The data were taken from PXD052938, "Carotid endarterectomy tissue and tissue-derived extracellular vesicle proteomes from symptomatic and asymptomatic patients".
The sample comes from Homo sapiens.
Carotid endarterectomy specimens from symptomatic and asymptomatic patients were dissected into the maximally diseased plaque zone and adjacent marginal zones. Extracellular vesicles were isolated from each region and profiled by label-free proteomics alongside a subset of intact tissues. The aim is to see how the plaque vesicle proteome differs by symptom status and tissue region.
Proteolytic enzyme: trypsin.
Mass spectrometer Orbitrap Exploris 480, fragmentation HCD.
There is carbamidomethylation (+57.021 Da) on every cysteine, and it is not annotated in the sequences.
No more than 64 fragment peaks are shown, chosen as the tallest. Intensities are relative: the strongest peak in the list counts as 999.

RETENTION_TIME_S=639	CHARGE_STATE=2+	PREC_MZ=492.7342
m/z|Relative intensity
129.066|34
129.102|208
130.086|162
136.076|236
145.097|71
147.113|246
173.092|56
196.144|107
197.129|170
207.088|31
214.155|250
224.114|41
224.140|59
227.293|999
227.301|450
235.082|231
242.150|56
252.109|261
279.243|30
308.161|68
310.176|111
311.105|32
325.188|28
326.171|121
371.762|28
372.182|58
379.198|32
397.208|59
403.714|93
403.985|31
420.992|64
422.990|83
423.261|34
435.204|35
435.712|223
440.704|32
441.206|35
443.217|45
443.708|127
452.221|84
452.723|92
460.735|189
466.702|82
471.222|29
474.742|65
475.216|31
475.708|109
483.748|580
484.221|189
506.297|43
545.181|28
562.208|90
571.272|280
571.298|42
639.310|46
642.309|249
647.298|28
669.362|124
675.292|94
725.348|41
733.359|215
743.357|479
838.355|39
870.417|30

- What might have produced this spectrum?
    NHYM[Oxidation]LYK (0.99)

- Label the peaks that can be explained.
  y1-H2O = 129.102; y1-NH3 = 130.086; Imm-Y = 136.076; y1 = 147.113; a2 = 224.114; b2-NH3 = 235.082; b2 = 252.109; y2 = 310.176; y6-CH4SO++ = 403.714; y3 = 423.261; y6++ = 435.712; p-CH4SO++ = 460.735; p-NH3++ = 484.221; y4-CH4SO = 506.297; b4-NH3 = 545.181; b4 = 562.208; a5 = 647.298; y5-CH4SO = 669.362; b5 = 675.292; y5 = 733.359; b6 = 838.355; y6 = 870.417